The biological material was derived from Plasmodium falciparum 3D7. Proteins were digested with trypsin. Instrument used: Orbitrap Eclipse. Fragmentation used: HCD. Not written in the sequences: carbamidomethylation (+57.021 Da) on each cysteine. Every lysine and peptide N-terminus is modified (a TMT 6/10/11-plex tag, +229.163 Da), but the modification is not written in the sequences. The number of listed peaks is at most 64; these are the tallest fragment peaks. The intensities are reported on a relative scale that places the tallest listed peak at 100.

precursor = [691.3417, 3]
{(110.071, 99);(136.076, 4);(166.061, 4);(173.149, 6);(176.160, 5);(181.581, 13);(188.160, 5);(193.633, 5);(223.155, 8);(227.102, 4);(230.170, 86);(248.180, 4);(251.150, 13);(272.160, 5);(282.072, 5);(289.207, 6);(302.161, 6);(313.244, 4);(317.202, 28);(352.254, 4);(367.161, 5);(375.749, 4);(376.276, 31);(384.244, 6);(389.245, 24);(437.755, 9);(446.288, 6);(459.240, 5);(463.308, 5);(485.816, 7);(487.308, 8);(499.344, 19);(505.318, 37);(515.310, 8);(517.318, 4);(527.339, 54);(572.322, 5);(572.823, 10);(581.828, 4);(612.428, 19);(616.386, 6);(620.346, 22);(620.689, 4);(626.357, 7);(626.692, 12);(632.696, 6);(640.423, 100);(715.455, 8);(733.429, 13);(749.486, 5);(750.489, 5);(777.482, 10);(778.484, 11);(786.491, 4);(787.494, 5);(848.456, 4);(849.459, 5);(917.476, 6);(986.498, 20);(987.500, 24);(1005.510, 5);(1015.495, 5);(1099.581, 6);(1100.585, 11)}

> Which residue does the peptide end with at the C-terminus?
Lysine, written K.

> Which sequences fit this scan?
SPILHLS[Phospho]S[Phospho]DLDEK (confident, 99%)

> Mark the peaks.
640.423 b4 | 110.071 H immonium | 230.170 intact tag | 527.339 b3 | 505.318 y2 | 376.276 y1 | 317.202 b1 | 389.245 b5^2+ | 620.346 y3 | 612.428 a4 | 499.344 a3 | 733.429 y4 | 251.150 int. LH | 777.482 b5 | 223.155 int. LH-CO | 487.308 y2-H2O | 289.207 a1 | 302.161 y3-NH3^2+ | 917.476 y6-H3PO4 | 749.486 a5 | 459.240 y6-H3PO4^2+ | 848.456 y5

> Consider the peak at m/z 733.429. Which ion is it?
Peak at m/z 733.429, assigned y4: the last 4 residues (LDEK), charge 1+.

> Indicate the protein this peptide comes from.
Putative E3 ubiquitin-protein ligase protein PFF1365c (PFF1365c, C6KTB7), residues 2324 to 2336.